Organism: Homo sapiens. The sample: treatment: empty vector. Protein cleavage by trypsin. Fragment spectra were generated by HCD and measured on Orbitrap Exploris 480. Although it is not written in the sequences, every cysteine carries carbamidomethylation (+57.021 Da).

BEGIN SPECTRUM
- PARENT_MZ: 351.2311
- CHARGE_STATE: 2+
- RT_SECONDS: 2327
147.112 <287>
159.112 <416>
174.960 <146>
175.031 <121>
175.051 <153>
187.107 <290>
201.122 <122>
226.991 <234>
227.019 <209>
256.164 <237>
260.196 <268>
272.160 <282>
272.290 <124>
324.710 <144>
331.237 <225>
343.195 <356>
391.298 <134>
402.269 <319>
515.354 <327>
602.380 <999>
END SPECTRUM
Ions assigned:
y_6 602.380
a_2 159.112
internal SLAA 343.195
y_5 515.354
y_4 402.269
b_2 187.107
y_1 147.112
internal SLA 272.160
y_2 260.196
internal LAA 256.164
y_3 331.237
internal SL 201.122
Rank 1: VSLAALK (confidence 99%)
Modified residues: none; Formula: C32H60N8O9; Calculated mass: 700.4483 Da; Bond coverage: 6 of 6; Observed mass: 700.448 Da; Specificity: one end was not made by the enzyme; Order not shown by the fragments: none